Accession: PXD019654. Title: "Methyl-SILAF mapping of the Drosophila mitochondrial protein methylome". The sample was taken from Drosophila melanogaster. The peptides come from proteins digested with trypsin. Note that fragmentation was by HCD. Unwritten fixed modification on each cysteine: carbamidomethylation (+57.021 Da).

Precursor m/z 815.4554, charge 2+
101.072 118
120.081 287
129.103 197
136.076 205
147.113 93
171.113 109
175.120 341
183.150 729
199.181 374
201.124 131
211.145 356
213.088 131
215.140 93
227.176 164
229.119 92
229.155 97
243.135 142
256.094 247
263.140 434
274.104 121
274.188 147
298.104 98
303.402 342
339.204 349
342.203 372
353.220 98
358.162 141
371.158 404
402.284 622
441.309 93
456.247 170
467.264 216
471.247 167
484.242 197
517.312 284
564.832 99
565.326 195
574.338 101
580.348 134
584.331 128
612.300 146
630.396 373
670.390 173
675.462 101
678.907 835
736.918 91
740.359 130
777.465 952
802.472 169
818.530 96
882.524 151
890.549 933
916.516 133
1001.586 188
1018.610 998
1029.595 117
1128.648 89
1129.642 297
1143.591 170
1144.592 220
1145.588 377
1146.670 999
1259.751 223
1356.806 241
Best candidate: ASDPIQQLFLDKVR (firm)
Mods: none; Chemical formula: C73H120N20O22; Mass error: +4.7 ppm; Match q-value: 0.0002; Neutral mass: 1628.896 Da; Residues whose order the peaks leave open: A1-D3
What each peak is: imm Q 101.072 | imm F 120.081 | y1 175.120 | internal PI-CO 183.150 | internal LD-CO 201.124 | internal PI 211.145 | internal DP 213.088 | internal LD 229.119 | b3-H2O 256.094 | b3 274.104 | y2 274.188 | internal PIQ 339.204 | b4 371.158 | y3 402.284 | a5 456.247 | internal PIQQ 467.264 | b5 484.242 | y4 517.312 | y9-H2O^2 564.832 | y9-NH3^2 565.326 | internal PIQQL 580.348 | b6 612.300 | y5 630.396 | y11-NH3^2 670.390 | y11^2 678.907 | b7 740.359 | y6 777.465 | y7 890.549 | y8-NH3 1001.586 | y8 1018.610 | y9-H2O 1128.648 | y9-NH3 1129.642 | y9 1146.670 | y10 1259.751 | y11 1356.806